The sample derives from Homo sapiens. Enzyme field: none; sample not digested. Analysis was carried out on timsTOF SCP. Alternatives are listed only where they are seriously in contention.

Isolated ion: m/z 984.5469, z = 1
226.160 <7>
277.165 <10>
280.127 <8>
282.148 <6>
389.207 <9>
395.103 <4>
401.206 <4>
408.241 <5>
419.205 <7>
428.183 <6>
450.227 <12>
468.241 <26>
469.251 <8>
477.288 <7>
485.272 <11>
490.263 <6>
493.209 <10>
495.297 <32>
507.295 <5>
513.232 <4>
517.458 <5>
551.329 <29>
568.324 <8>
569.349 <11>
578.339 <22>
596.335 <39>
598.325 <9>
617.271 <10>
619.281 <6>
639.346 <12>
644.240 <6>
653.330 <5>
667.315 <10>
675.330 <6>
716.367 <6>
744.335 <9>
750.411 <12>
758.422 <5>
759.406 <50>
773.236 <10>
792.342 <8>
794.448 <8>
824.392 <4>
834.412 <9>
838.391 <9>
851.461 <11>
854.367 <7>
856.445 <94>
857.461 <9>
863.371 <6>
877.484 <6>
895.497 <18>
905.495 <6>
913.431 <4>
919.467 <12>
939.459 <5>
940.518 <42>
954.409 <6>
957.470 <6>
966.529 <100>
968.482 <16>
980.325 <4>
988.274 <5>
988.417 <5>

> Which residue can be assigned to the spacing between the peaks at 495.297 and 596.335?
The two peaks differ by 101.038; this matches threonine (T), residue mass 101.048.

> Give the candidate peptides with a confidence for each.
KPPTATPTTA [high, 99%]

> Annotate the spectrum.
mz,ion
226.160,b2
389.207,y4
401.206,int. TPTT
477.288,b5-H2O
490.263,y5
495.297,b5
578.339,b6-H2O
596.335,b6
759.406,y8
794.448,b8
856.445,y9
857.461,y9 13C
877.484,b9-H2O
895.497,b9
966.529,precursor-H2O

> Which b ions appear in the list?
b2, b5, b6, b8 and b9.

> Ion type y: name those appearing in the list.
y4, y5, y8 and y9.